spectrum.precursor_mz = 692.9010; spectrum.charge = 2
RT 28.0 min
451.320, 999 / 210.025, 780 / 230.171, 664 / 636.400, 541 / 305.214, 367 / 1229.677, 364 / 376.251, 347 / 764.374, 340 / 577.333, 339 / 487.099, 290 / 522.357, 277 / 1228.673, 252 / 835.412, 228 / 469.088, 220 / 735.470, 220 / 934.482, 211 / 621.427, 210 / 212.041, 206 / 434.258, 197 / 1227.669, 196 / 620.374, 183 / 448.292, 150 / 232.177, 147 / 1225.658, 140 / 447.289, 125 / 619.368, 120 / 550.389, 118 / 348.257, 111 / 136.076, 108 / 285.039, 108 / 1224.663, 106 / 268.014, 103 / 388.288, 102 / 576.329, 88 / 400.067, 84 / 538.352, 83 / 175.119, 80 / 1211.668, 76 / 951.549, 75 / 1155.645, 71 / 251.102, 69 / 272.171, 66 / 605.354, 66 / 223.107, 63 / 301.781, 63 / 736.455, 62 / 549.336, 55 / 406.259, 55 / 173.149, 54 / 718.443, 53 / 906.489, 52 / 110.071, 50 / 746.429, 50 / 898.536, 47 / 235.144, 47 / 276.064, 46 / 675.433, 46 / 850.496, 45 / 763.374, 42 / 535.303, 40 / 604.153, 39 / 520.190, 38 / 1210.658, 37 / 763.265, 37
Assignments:
451.320	y1 +K(tmtpro)
550.389	y2 +V
621.427	y3 +A
736.455	y4 +D
850.496	y5 +N
951.549	y6 +T
434.258	b1 +(tmtpro)-E
535.303	b2 +T
764.374	b4 +ND
835.412	b5 +A
934.482	b6 +V
718.443	y4-H2O
406.259	a1
906.489	a6
305.214	cleaved tag
First choice: (tmtpro)-ETNDAVK(tmtpro), probability 99%
PTMs: a TMTpro tag on the N-terminus and a TMTpro tag on K7; Precursor mass error: +1.4 ppm; Intensity explained: 29%; Observed mass: 1383.787 Da

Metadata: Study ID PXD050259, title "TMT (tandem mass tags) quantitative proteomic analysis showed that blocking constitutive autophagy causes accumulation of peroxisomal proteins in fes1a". Taxonomy: Arabidopsis thaliana. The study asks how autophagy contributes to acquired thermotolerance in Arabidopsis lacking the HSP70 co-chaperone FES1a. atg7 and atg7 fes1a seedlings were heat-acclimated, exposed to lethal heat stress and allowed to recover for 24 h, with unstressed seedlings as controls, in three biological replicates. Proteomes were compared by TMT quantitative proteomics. Experimental condition: material: seedlings; medium: MS solid medium. Digestion protease: trypsin. The fragmentation method was HCD, and the measurements were made on Q Exactive HF.